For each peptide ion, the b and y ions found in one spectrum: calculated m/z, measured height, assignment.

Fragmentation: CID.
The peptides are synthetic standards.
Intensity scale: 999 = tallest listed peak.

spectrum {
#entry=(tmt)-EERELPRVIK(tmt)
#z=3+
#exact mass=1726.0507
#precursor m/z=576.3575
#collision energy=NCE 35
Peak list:
245.184 = 13 y2++; 294.718 = 13 y3++; 322.682 = 40 b3++; 359.213 = 213 b1; 372.768 = 27 y4++; 376.276 = 546 y1
387.203 = 27 b4++; 421.295 = 146 y5++; 443.745 = 27 b5++; 477.837 = 999 y6++; 488.255 = 240 b2; 489.360 = 213 y2
492.272 = 40 b6++; 570.322 = 93 b7++; 588.428 = 213 y3; 619.856 = 160 b8++; 620.409 = 480 y8++; 644.357 = 80 b3
676.398 = 280 b9++; 684.930 = 226 y9++; 744.529 = 13 y4; 773.399 = 320 b4; 886.483 = 40 b5; 1083.709 = 13 y7
}

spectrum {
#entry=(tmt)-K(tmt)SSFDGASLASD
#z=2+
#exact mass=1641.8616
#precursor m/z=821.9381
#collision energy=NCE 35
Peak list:
540.808 = 50 b6++; 576.327 = 190 b7++; 587.428 = 40 b1; 620.289 = 559 y7; 674.460 = 10 b2; 676.385 = 579 b9++
711.903 = 999 b10++; 755.419 = 380 b11++; 761.492 = 10 b3; 908.561 = 30 b4; 1023.588 = 220 b5; 1080.609 = 20 b6
1151.646 = 60 b7; 1238.678 = 20 b8; 1351.762 = 10 b9
}

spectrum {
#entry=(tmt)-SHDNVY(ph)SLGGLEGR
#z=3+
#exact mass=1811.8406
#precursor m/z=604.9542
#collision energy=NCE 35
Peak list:
175.119 = 10 y1; 232.140 = 80 y2; 285.148 = 70 b3++; 317.202 = 20 b1; 342.169 = 460 b4++; 361.183 = 80 y3
391.703 = 410 b5++; 454.261 = 70 b2; 474.267 = 110 y4; 513.218 = 599 b6++; 516.232 = 20 y9++; 531.289 = 290 y5
556.734 = 380 b7++; 565.766 = 90 y10++; 569.288 = 180 b3; 588.310 = 999 y6; 613.276 = 20 b8++; 622.787 = 30 y11++
641.787 = 150 b9++; 670.298 = 160 b10++; 680.301 = 20 y12++; 683.331 = 130 b4; 701.394 = 190 y7; 726.840 = 50 b11++
748.830 = 20 y13++; 782.399 = 110 b5; 788.426 = 420 y8; 791.361 = 140 b12++; 819.872 = 30 b13++; 1025.429 = 10 b6
1031.456 = 290 y9; 1130.524 = 20 y10
}

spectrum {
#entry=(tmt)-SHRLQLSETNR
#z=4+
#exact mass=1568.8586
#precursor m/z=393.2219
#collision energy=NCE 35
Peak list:
175.119 = 125 y1; 195.608 = 36 y3++; 260.130 = 18 y4++; 284.506 = 178 b5+++; 289.162 = 89 y2; 303.646 = 54 y5++
305.685 = 36 b3++; 322.201 = 321 b6+++; 351.212 = 999 b7+++; 360.188 = 54 y6++; 362.227 = 71 b4++; 372.876 = 268 y9+++
390.210 = 18 y3; 418.562 = 36 y10+++; 424.217 = 18 y7++; 426.256 = 482 b5++; 427.909 = 89 b9+++; 454.261 = 18 b2
465.923 = 71 b10+++; 480.759 = 18 y8++; 482.798 = 767 b6++; 519.252 = 357 y4; 526.314 = 250 b7++; 558.810 = 18 y9++
590.835 = 125 b8++; 606.284 = 107 y5
}

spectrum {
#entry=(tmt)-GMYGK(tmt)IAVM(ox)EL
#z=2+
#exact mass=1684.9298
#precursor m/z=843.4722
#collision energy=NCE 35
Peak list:
287.192 = 20 b1; 408.180 = 30 y3; 418.232 = 50 b2; 498.291 = 110 b5++; 507.248 = 10 y4; 553.328 = 40 y8++
554.833 = 250 b6++; 578.285 = 10 y5; 581.295 = 60 b3; 590.352 = 370 b7++; 638.317 = 20 b4; 639.886 = 999 b8++
691.370 = 10 y6; 713.404 = 350 b9++; 777.925 = 440 b10++; 995.575 = 70 b5; 1048.627 = 10 y7; 1105.649 = 50 y8
1108.659 = 90 b6; 1179.696 = 90 b7; 1268.712 = 40 y9; 1278.764 = 90 b8; 1399.753 = 20 y10
}

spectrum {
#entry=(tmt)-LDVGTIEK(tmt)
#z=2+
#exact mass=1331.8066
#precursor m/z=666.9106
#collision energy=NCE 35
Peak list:
343.254 = 140 b1; 360.229 = 10 y4++; 376.276 = 270 y1; 458.281 = 999 b2; 505.318 = 200 y2; 557.350 = 260 b3
614.371 = 100 b4; 618.402 = 130 y3; 715.419 = 100 b5; 719.450 = 100 y4; 776.472 = 470 y5; 828.503 = 100 b6
875.540 = 679 y6; 957.545 = 260 b7; 990.567 = 290 y7
}

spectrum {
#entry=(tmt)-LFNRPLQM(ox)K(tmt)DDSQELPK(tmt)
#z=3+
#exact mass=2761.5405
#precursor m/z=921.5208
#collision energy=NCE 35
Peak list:
376.276 = 166 y1; 473.328 = 666 y2; 586.413 = 333 y3; 859.495 = 833 b10++; 930.546 = 999 y6; 1045.573 = 500 y7
1089.075 = 333 b14++; 1145.617 = 500 b15++
}

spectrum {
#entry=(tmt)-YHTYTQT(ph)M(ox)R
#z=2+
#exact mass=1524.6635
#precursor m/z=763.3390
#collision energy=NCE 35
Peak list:
322.154 = 979 y2; 366.641 = 20 y5++; 393.234 = 440 b1; 397.705 = 30 b4++; 448.173 = 20 y6++; 498.696 = 40 y7++
503.168 = 160 y3; 512.258 = 120 b6++; 530.292 = 390 b2; 567.226 = 140 y8++; 602.766 = 110 b7++; 631.227 = 280 y4
676.283 = 100 b8++; 732.275 = 999 y5; 794.403 = 380 b4; 895.338 = 280 y6; 996.386 = 280 y7; 1023.510 = 340 b6
1133.445 = 370 y8; 1204.524 = 80 b7; 1351.559 = 60 b8
}

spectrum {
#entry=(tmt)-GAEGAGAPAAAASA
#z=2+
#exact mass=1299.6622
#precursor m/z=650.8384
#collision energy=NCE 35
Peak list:
248.124 = 33 y3; 319.161 = 11 y4; 487.271 = 673 b3; 544.293 = 33 b4; 558.288 = 76 y7; 615.330 = 217 b5
629.325 = 326 y8; 686.347 = 87 y9; 743.389 = 98 b7; 757.384 = 22 y10; 814.405 = 999 y11; 911.478 = 11 b9
982.516 = 109 b10; 1053.553 = 109 b11; 1124.590 = 98 b12
}

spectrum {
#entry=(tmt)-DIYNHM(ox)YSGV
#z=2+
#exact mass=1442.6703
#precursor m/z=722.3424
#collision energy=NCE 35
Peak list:
345.197 = 73 b1; 425.203 = 54 y4; 436.727 = 418 b5++; 458.281 = 54 b2; 510.245 = 999 b6++; 550.247 = 54 y9++
572.238 = 91 y5; 591.776 = 854 b7++; 621.345 = 200 b3; 635.292 = 563 b8++; 663.803 = 345 b9++; 709.297 = 73 y6
735.387 = 272 b4; 823.340 = 54 y7; 872.446 = 381 b5; 986.404 = 36 y8; 1019.482 = 91 b6; 1099.488 = 36 y9
}

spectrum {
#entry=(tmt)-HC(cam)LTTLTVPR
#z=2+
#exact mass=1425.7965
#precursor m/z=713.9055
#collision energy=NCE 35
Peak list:
272.172 = 160 y2; 367.229 = 340 b1; 371.240 = 100 y3; 421.723 = 70 b5++; 472.288 = 110 y4; 478.265 = 20 b6++
527.260 = 290 b2; 528.789 = 100 b7++; 530.795 = 10 y9++; 578.323 = 10 b8++; 585.372 = 120 y5; 626.850 = 30 b9++
640.344 = 260 b3; 686.420 = 280 y6; 741.392 = 150 b4; 787.467 = 380 y7; 842.439 = 100 b5; 900.551 = 400 y8
955.523 = 160 b6; 1056.571 = 150 b7; 1060.582 = 999 y9; 1155.639 = 130 b8; 1252.692 = 70 b9
}